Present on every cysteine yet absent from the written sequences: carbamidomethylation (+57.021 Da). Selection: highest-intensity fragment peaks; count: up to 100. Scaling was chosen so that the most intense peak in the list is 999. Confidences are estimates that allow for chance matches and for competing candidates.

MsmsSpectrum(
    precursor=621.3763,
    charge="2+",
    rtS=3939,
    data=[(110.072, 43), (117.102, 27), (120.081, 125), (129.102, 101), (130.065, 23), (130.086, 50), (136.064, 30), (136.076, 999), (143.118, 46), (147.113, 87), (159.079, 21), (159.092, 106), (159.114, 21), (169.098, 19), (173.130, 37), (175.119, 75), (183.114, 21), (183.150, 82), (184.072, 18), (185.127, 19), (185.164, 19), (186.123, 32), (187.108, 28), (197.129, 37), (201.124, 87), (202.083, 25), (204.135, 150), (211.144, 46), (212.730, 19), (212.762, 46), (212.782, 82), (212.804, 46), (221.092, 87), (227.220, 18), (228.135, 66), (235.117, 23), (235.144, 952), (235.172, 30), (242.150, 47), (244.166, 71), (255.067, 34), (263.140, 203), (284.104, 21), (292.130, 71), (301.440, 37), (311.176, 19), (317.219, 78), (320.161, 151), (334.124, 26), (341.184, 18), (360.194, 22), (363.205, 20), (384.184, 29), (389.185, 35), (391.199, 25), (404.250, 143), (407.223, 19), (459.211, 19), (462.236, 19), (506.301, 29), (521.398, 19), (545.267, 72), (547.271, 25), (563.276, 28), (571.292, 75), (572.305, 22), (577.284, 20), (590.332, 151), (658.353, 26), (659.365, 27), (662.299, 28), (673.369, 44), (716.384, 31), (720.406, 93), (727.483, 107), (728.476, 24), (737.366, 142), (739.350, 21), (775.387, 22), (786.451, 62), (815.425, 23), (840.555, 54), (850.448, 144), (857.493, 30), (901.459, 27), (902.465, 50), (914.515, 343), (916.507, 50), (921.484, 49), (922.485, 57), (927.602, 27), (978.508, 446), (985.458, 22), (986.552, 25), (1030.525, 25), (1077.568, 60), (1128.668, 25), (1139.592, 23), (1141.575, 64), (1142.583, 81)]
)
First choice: LSNSIGLISLPK
Certainty: 90%
Molecular formula: C56H100N14O17
Theoretical neutral mass: 1240.7391 Da
Matched intensity: 10%
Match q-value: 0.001
Protein's organism: Danio rerio
Observed mass: 1240.738 Da
Peak identities:
727.48  y7
129.10  y1-H2O
201.12  b2
147.11  y1
244.17  y2
840.56  y8
130.09  y1-NH3
173.13  a2
384.18  b4-H2O
927.60  y9
1128.67  y11
572.31  b6
183.11  b2-H2O
Likely also present: VYGALM(ox)WSLGK/2 at m/z 620.82, with y2 204.14, b2 263.14, y3 317.22, b3 320.16, b4 391.20, y4 404.25, y5 590.33, y6 737.37, y7 850.45, y8 921.48, y9 978.51, y10 1141.58

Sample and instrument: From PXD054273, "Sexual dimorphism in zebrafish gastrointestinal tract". The sample is from Danio rerio. Proteolysis was carried out with trypsin. How were the spectra acquired? On Q Exactive HF, using HCD.